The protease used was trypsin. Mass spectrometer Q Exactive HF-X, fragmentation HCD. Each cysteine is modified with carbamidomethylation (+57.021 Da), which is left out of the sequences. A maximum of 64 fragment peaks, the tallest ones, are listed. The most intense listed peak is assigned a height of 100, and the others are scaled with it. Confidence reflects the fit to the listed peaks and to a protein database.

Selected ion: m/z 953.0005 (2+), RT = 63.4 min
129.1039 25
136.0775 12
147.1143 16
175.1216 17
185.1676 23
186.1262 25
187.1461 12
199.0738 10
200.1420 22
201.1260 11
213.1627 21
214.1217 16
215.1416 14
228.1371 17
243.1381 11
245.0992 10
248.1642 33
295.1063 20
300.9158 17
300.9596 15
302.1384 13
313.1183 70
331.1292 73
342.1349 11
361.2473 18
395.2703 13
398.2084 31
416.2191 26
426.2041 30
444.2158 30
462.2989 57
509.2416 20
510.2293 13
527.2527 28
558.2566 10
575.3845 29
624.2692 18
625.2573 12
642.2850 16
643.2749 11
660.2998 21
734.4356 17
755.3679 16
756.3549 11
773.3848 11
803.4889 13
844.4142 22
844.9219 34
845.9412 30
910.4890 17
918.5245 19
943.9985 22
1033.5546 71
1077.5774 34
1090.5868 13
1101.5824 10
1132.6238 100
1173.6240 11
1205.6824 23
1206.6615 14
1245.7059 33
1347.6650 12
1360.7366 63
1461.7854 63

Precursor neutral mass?
The value is 1903.986 Da, the product of (m/z − 1.00728) and 2.

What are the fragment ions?
| m/z | ion |
|---|---|
| 147.1143 | y1 |
| 248.1642 | y2 |
| 361.2473 | y3 |
| 462.2989 | y4 |
| 575.3845 | y5 |
| 803.4889 | y7 |
| 918.5245 | y8 |
| 1033.5546 | y9 |
| 1132.6238 | y10 |
| 1245.7059 | y11 |
| 1360.7366 | y12 |
| 1461.7854 | y13 |
| 331.1292 | b3 |
| 444.2158 | b4 |
| 660.2998 | b6 |
| 773.3848 | b7 |
| 129.1039 | y1-H2O |
| 199.0738 | b2-H2O |
| 313.1183 | b3-H2O |
| 426.2041 | b4-H2O |
| 527.2527 | b5-H2O |
| 642.2850 | b6-H2O |
| 755.3679 | b7-H2O |
| 756.3549 | b7-NH3 |
| 416.2191 | a4 |
| 943.9985 | precursor-H2O++ |
| 185.1676 | IV-CO internal |
| 187.1461 | LT-CO internal |
| 200.1420 | NL-CO internal |
| 213.1627 | IV internal |
| 215.1416 | LT internal |
| 228.1371 | NL internal |

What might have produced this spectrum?
1. ESNLTDIVDDEVITLTK - 0.99

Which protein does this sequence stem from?
Sigma 54-interacting transcriptional regulator (MX635_08305, A0AAW8RDW4, Carnobacterium divergens), residues 467 to 483; number of other genes with the same peptide: 1.